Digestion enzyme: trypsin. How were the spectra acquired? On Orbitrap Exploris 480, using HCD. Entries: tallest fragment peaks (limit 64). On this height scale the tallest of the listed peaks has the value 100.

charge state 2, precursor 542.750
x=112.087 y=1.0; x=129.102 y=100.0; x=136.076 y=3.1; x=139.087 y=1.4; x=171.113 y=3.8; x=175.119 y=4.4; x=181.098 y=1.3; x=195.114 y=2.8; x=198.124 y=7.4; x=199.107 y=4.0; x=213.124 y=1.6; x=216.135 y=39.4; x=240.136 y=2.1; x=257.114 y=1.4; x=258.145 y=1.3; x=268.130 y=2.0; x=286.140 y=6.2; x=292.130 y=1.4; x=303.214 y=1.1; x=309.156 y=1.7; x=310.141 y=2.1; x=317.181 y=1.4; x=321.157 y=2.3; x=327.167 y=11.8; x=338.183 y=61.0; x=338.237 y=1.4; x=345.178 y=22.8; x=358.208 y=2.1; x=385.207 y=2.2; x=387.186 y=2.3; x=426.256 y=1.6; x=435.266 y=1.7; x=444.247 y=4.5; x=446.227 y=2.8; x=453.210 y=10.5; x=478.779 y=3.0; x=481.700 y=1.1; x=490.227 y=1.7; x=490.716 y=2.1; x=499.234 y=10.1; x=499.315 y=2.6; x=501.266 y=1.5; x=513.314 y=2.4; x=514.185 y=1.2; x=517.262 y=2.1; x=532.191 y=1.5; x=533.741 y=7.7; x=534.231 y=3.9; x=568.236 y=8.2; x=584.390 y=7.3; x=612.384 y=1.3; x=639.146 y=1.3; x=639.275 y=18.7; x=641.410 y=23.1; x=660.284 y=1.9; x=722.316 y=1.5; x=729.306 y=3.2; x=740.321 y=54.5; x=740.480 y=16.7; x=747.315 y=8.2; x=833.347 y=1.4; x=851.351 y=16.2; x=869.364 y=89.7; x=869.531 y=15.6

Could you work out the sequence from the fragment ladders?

Taking the precursor at m/z 542.750 with its charge of 2+, we get a neutral mass of 1083.485 Da.

y-ion ladder, read starting at the C-terminus, from H2O plus a proton (19.018):
y1 175.119: +156.101 = R
y2 338.183: +163.064 = Y
y3 453.210: +115.027 = D
y4 568.236: +115.026 = D
y5 639.275: +71.039 = A
y6 740.321: +101.046 = T
y7 869.364: +129.043 = E
Taking the last y ion from MH+ leaves 215.13 = a gap that could be K + S

b series (read from the N-terminus; start 1.007, a proton):
b2 216.135: +215.128 = a gap that could be K + S
b3 345.178: +129.043 = E
b4 446.227: +101.049 = T
b5 517.262: +71.035 = A
b7 747.315: +230.053 = a mass that would fit D + D
Remaining mass between the last b ion and MH+ - H2O: 319.17 = a gap that could be R + Y

Partial sequence: (215.128 Da)ETADDYR.

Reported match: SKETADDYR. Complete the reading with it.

215.128: SK, 215.127 by calculation
Peptide mass: 1083.483 Da (calculated).

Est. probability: 0.99
What each peak is:
* 869.364 = y7
* 338.183 = y2
* 740.321 = y6
* 216.135 = b2
* 345.178 = b3
* 639.275 = y5
* 851.351 = y7-H2O
* 327.167 = b3-H2O
* 453.210 = y3
* 499.234 = y8^2
* 747.315 = b7
* 568.236 = y4
* 533.741 = p-H2O^2
* 198.124 = b2-H2O
* 175.119 = y1
* 199.107 = b2-NH3
* 534.231 = p-NH3^2
* 729.306 = b7-H2O
* 136.076 = immonium Y
* 446.227 = b4
* 321.157 = y2-NH3
* 240.136 = int KE-H2O
* 490.716 = y8-NH3^2
* 517.262 = b5
* 490.227 = y8-H2O^2
* 722.316 = y6-H2O
* 317.181 = a3
* 258.145 = int KE
* 112.087 = immonium R-NH3
Another precursor seems to contribute: SKEVGPAIRK (2+), giving y2 303.214, b4 444.247, b5 501.266, y5 584.390, y6 641.410, y7 740.480